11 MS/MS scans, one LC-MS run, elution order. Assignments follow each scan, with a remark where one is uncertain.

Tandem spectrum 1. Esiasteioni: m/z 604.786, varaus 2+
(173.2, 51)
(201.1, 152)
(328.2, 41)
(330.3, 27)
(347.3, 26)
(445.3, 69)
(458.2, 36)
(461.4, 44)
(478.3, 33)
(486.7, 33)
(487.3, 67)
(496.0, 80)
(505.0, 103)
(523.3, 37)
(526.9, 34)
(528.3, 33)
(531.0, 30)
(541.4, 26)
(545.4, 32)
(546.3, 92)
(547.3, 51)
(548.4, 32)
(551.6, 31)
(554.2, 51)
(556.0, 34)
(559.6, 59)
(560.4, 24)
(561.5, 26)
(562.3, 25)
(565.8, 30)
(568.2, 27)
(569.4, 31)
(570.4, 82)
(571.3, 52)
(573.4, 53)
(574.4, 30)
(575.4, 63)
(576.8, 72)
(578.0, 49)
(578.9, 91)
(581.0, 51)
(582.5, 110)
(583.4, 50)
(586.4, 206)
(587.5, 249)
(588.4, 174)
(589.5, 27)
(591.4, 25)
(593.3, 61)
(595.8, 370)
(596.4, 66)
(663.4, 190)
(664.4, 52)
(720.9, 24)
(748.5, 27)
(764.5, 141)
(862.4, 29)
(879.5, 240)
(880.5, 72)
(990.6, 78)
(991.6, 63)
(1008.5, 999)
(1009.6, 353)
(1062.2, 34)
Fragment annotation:
ion	m/z
y3+ +SIK	347.3
y4+ +N	461.4
y6+ +N[+0.9840]S	663.4
y7+ +T	764.5
y8+ +D	879.5
y9+ +E	1008.5
y9++	505.0
b2+ +TV	201.1
b4+ +ED	445.3
b5+ +T	546.3
b7+ +N[+0.9840]S	748.5
y9-H2O+	990.6
y9-H2O++	496.0
b5-H2O+	528.3
a2+	173.2
precursor-H2O++	595.8
y6+ isotope	664.4
y8+ isotope	880.5
y9+ isotope	1009.6
First choice: TVEDTN[+0.9840]SNSIK
Confidence: probable, 95%
Order taken from the database: T1-V2, N6-S7, S9-K11

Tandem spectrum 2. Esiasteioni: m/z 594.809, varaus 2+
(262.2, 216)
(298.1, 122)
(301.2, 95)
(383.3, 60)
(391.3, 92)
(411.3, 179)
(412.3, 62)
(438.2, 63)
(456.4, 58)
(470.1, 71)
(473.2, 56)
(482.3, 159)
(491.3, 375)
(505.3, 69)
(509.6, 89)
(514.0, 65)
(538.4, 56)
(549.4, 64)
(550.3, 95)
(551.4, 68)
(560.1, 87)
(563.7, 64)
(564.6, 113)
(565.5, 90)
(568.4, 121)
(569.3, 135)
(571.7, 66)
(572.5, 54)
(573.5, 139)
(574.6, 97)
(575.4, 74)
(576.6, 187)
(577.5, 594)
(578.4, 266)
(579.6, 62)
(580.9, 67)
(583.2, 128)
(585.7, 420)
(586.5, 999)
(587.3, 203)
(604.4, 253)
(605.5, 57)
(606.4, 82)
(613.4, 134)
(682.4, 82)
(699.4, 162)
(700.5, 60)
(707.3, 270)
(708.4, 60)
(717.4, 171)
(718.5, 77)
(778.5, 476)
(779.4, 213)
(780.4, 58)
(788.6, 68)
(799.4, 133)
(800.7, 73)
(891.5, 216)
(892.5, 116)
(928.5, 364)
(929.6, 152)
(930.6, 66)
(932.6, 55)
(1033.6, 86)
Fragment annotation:
ion	m/z
y3+ +N[+0.9840]EK	391.3
y4+ +N	505.3
y5+ +T	606.4
y6+ +T	707.3
y7+ +A	778.5
y8+ +I	891.5
b3+ +SPI	298.1
b4+ +I	411.3
b5+ +A	482.3
b6+ +T	583.2
a4+	383.3
precursor-H2O++	585.7
b4+ isotope	412.3
y6+ isotope	708.4
y7+ isotope	779.4
y8+ isotope	892.5
First choice: SPIIATTNN[+0.9840]EK
Confidence: possible, 55%
Competing matches: SPIIATTN[+0.9840]NEK, possible, 45%
Too few site-determining ions to place the modification firmly.
Protein match: Pyruvate kinase (pyk, A0AB74R186) | Taxon: Clostridioides difficile

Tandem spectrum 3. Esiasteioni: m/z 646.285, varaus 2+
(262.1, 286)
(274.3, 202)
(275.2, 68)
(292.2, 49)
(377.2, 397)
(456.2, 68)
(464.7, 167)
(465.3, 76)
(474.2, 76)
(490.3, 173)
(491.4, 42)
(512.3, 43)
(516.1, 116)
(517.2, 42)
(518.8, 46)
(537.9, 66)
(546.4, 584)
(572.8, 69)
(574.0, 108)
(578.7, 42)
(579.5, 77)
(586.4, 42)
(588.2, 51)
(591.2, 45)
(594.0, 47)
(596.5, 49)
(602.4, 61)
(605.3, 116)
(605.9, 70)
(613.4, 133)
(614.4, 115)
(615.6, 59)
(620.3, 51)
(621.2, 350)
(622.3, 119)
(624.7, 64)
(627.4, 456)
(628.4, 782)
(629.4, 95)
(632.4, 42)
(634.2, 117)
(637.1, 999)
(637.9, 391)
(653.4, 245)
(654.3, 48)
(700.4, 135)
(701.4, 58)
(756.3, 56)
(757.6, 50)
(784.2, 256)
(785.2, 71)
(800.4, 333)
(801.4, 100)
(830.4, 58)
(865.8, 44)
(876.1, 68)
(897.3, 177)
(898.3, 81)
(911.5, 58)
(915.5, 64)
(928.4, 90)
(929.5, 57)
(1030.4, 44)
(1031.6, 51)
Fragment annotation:
ion	m/z
y2+ +SR	262.1
y3+ +N[+0.9840]	377.2
y4+ +L	490.3
y5+ +Y	653.4
y6+ +M[+15.9949]	800.4
y7+ +Q	928.4
y7++	464.7
y8++ +Y	546.4
b7+	915.5
b8+ +N[+0.9840]	1030.4
y7-NH3+	911.5
b4-H2O+	474.2
b5-H2O+	621.2
b7-H2O+	897.3
precursor-H2O++	637.1
y4+ isotope	491.4
y5+ isotope	654.3
y6+ isotope	801.4
b7-H2O+ isotope	898.3
y7+ isotope	929.5
First choice: EAYQM[+15.9949]YLN[+0.9840]SR
Confidence: confident, 99%
Order taken from the database: E1-A2, S9-R10

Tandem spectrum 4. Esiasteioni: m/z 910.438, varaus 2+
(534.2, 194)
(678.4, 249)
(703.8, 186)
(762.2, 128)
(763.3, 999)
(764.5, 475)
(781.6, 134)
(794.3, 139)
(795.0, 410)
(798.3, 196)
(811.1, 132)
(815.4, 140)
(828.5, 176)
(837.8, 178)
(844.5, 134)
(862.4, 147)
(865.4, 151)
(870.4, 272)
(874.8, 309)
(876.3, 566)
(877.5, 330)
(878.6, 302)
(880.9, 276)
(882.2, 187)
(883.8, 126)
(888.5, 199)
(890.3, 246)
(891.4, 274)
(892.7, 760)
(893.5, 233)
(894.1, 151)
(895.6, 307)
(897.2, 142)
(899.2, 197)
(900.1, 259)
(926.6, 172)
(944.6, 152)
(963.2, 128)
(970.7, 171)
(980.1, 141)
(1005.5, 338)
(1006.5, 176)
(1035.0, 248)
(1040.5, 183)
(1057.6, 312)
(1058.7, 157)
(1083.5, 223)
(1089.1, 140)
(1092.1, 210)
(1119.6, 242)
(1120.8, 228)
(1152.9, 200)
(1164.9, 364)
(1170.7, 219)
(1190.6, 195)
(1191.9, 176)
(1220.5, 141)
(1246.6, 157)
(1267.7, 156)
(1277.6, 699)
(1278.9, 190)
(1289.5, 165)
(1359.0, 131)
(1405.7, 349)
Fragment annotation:
ion	m/z
y4+	534.2
y6+ +NN[+0.9840]	763.3
y7+ +I	876.3
y8+ +E	1005.5
y9+ +N	1119.6
y10+ +A	1190.6
y11+ +S	1277.6
y12+ +Q	1405.7
b8+	815.4
b9+ +E	944.6
b10+ +I	1057.6
b9-H2O+	926.6
y8+ isotope	1006.5
b10+ isotope	1058.7
First choice: TLSLQSANEINN[+0.9840]TEER
Confidence: likely, 65%
Competing matches: TLSLQSANEIN[+0.9840]NTEER, unlikely, 30%
Too few site-determining ions to place the modification firmly.
Protein match: Flagellin (fliC, Q18CX7) | Taxon: Clostridioides difficile

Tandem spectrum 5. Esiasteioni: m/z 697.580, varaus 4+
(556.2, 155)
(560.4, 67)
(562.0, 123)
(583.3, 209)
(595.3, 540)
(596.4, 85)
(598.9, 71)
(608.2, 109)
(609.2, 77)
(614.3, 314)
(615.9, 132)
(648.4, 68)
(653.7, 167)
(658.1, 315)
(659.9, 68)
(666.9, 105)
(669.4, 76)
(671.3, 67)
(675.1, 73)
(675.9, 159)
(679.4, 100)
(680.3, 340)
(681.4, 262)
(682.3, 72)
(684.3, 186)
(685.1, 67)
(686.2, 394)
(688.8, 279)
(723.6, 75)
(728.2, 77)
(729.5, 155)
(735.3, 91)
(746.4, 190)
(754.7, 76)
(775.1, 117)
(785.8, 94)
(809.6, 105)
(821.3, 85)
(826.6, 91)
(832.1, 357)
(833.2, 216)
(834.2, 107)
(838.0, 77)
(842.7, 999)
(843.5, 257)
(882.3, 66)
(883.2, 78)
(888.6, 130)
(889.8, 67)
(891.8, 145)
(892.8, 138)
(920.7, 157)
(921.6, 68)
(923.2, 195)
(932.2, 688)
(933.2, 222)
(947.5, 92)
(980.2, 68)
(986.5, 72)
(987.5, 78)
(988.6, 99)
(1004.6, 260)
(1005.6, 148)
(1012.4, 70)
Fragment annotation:
ion	m/z
y5+	583.3
y6+ +Y	746.4
y8+ +NS	947.5
y9+ +G	1004.6
y12++ +TNV	659.9
b9+	988.6
b11++ +YY	658.1
b13++ +PG	735.3
b14++ +T	785.8
b15++ +N	842.7
b16+++ +V	595.3
b17++ +G	920.7
b17+++	614.3
y9-H2O+	986.5
y9-NH3+	987.5
b5-NH3+	560.4
y9+ isotope	1005.6
First choice: YKDAVKGEPYYPGTNVGNSYGYSEK with an M+1 precursor
Confidence: confident, 98%
Order taken from the database: Y1-P9, P12-G13, N18-S19, G21-K25

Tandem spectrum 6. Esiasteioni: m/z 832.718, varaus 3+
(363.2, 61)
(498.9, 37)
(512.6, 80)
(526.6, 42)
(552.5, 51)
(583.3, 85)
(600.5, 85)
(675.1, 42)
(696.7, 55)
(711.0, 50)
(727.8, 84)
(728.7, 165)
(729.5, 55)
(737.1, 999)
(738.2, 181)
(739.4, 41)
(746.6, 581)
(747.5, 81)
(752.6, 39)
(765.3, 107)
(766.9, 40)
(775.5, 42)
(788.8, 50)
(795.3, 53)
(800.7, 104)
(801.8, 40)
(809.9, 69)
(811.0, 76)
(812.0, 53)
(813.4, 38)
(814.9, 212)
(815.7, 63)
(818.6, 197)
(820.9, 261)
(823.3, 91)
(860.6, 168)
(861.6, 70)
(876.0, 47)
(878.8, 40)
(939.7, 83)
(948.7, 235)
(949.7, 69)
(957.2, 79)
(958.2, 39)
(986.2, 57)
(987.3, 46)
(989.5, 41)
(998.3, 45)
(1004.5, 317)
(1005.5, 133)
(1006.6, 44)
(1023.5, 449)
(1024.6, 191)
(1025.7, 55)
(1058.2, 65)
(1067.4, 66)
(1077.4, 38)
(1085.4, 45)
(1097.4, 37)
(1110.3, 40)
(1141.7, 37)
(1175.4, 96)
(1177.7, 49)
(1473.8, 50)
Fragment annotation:
ion	m/z
y3+ +SEK	363.2
y5+ +GY	583.3
y9+	1004.5
y14++	737.1
y15++ +Y	818.6
y17++ +PY	948.7
b8+	860.6
b9+ +Y	1023.5
b9++	512.6
b11+ +PG	1177.7
b18++	957.2
b22++	1175.4
y6-NH3+	729.5
y14-H2O++	727.8
y17-H2O++	939.7
b14-H2O+	1473.8
b6+ or y11-H2O++	600.5
b14++ or y6+	746.6
b8+ isotope	861.6
b9+ isotope	1024.6
First choice: DAVKGEPYYPGTNVGNSYGYSEK with an M+1 precursor
Confidence: likely, 80%
Competing matches: DAVKGEPYYPGTN[+0.9840]VGNSYGYSEK, unlikely, 15%
The 1 Da shift has two readings: isotope or deamidation.

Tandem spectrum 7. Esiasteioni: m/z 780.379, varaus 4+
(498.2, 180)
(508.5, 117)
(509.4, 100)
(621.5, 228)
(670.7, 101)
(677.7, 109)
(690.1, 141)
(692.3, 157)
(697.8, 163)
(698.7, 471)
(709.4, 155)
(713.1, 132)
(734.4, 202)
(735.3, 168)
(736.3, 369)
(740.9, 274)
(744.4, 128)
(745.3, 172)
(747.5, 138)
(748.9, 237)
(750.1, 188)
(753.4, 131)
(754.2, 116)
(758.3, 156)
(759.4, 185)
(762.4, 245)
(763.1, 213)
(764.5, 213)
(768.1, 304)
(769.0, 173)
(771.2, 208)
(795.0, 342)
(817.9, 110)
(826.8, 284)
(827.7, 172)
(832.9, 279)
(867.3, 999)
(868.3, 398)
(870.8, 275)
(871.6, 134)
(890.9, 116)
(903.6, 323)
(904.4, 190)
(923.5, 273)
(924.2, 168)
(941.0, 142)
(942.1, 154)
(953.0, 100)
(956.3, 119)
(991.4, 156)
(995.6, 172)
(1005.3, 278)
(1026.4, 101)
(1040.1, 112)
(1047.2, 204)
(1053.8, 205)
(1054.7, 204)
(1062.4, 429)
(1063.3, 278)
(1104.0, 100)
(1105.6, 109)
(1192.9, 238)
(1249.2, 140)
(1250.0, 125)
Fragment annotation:
ion	m/z
y5+	621.5
y6+ +I	734.4
y16++	953.0
b6+	745.3
b14++	826.8
b16++ +VE	941.0
b18++ +EN	1062.4
b20++ +PY	1192.9
b21++ +I	1249.2
First choice: AEWN[+0.9840]KDPQKDPDINVEENPYIIVDM[+15.9949]K with an M+1 precursor
Confidence: unlikely, 35%
Competing matches: AEWNKDPQKDPDINVEENPYIIVDM[+15.9949]K with an M+2 precursor, unlikely, 35%; AEWNKDPQKDPDIN[+0.9840]VEENPYIIVDM[+15.9949]K with an M+1 precursor, unlikely, 10%; AEWNKDPQ[+0.9840]KDPDINVEENPYIIVDM[+15.9949]K with an M+1 precursor, unlikely, 5%
The 1 Da shift has two readings: isotope or deamidation.

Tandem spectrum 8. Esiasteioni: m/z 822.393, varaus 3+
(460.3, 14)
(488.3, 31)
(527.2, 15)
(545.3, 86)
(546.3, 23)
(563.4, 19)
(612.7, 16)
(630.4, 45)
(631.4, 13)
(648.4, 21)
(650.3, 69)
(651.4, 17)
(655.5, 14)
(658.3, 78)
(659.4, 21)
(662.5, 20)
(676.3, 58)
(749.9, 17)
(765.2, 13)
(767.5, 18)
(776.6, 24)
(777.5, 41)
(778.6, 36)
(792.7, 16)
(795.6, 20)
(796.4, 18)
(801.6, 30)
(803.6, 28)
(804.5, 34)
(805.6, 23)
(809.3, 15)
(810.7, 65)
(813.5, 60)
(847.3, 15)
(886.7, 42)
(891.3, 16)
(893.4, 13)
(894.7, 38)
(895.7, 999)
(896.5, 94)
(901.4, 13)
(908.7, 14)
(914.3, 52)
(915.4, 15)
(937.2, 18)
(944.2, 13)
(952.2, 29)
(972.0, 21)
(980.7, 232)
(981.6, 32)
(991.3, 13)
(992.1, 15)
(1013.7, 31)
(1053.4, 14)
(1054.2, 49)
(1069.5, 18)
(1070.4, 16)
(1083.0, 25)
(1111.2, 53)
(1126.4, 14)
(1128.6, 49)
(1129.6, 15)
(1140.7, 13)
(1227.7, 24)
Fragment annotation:
ion	m/z
y6+	650.3
y7+ +Y	813.5
y8+ +T	914.3
y9+ +V	1013.7
y10+ +D	1128.6
y11+ +V	1227.7
y16++	895.7
y17++ +I	952.2
y18++ +G	980.7
y19++ +F	1054.2
y21++ +GG	1111.2
b7+	676.3
b15++	776.6
b5-H2O+	488.3
b6-H2O+	545.3
b7-H2O+	658.3
b6-H2O+ isotope	546.3
y6+ isotope	651.4
y8+ isotope	915.4
y10+ isotope	1129.6
First choice: EN[+0.9840]GGFGIPTNHIVDVTYPAGYDK
Confidence: probable, 90%
Order taken from the database: E1-N2, P8-I12, P18-K23

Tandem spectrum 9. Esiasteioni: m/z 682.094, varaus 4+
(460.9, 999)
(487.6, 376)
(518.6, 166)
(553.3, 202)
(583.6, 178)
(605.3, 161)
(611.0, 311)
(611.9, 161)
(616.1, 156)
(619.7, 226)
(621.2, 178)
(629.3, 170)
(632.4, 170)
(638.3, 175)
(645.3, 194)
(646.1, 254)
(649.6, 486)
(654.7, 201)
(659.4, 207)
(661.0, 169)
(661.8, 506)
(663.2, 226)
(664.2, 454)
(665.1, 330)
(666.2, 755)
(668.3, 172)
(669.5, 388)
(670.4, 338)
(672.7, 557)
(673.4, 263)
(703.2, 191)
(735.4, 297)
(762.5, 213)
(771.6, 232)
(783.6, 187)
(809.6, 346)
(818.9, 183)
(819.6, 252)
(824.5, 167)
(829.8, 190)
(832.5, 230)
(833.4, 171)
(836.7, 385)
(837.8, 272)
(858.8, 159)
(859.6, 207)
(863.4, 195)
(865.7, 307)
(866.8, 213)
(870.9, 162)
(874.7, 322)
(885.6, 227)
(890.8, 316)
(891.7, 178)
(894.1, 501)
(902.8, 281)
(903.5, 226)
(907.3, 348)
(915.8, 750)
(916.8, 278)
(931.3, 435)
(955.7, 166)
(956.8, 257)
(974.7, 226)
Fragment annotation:
ion	m/z
y15++	874.7
y16++ +I	931.3
b10++	611.0
y17+++ or b17+++	664.2
y6+ or b6+	735.4
y7+ or y22+++	863.4
First choice: HTTFM[+15.9949]TEIENVKIEDGKFNDIVK with an M+1 precursor
Confidence: probable, 95%
Order taken from the database: H1-E7, E9-N10, V11-K23

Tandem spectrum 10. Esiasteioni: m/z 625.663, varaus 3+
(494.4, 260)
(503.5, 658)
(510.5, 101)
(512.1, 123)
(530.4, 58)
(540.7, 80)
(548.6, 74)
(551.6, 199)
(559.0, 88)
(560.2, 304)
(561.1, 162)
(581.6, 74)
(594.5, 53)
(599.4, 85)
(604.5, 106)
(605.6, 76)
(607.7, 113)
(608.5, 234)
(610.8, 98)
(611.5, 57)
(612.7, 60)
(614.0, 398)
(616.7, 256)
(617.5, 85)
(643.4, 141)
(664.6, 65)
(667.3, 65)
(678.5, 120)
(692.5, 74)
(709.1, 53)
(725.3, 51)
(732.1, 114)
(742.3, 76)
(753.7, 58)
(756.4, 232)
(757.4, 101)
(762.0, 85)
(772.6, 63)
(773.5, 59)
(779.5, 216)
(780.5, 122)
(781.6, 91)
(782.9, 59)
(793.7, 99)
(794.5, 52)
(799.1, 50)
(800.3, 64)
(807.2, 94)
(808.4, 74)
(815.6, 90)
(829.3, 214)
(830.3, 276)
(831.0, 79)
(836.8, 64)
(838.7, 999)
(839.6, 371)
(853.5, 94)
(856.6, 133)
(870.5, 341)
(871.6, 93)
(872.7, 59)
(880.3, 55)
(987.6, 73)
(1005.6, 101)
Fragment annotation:
ion	m/z
y6+	678.5
y7+ +T	779.5
y9+ +PE	1005.6
y9++	503.5
y10++ +N	560.2
b5+	530.4
b6+ +I	643.4
b7+ +I	756.4
b8+ +N	870.5
b11++ +PET	599.4
b13++ +GE	692.5
b15++ +VF	815.6
b7+ isotope	757.4
y7+ isotope	780.5
b8+ isotope	871.6
First choice: ISAE[+14.0157]DIINPETGEVFVK
Confidence: unlikely, 30%
Competing matches: ISAED[+14.0157]IINPETGEVFVK, unlikely, 5%; none of these, likely, 65%
Too few site-determining ions to place the modification firmly.

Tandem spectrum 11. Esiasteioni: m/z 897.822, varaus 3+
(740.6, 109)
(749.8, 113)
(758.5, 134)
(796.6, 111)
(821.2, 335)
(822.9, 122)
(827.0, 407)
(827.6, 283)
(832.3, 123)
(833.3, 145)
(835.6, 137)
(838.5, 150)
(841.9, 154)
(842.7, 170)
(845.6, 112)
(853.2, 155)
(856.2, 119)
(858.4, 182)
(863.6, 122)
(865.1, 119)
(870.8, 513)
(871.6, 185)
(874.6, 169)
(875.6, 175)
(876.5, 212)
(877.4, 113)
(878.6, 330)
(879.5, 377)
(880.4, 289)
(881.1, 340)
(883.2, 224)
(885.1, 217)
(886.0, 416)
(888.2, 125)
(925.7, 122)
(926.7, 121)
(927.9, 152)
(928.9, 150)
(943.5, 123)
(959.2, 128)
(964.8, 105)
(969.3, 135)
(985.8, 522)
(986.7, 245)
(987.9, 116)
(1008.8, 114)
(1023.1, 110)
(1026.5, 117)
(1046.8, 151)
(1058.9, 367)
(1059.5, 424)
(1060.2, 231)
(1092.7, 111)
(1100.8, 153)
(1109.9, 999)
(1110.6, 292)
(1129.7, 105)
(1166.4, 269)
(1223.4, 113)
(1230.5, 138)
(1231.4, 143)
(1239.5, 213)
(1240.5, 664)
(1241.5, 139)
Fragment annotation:
ion	m/z
y16++	870.8
y18++ +DD	985.8
y19++ +F	1059.5
y20++ +T	1109.9
y21++ +L	1166.4
y22+++ +F	827.0
First choice: IVFLTFDDGPSTTNTPQVLDILKR with an M+1 precursor
Confidence: probable, 90%
Order taken from the database: I1-V2, G9-R24

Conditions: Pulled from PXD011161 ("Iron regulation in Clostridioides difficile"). The sample was taken from Clostridioides difficile 050-P50-2011. Sample details: material: cells (cytoplasmic proteome); genotype: wild type; treatment: low iron; dose: 0.2 µM iron; time: exponential growth phase; medium: Clostridium difficile minimal medium (CDMM). Protease used: trypsin. Precursors were fragmented using CID; instrument: LTQ Orbitrap Elite. MS2 resolution: low (0.5 m/z tolerance).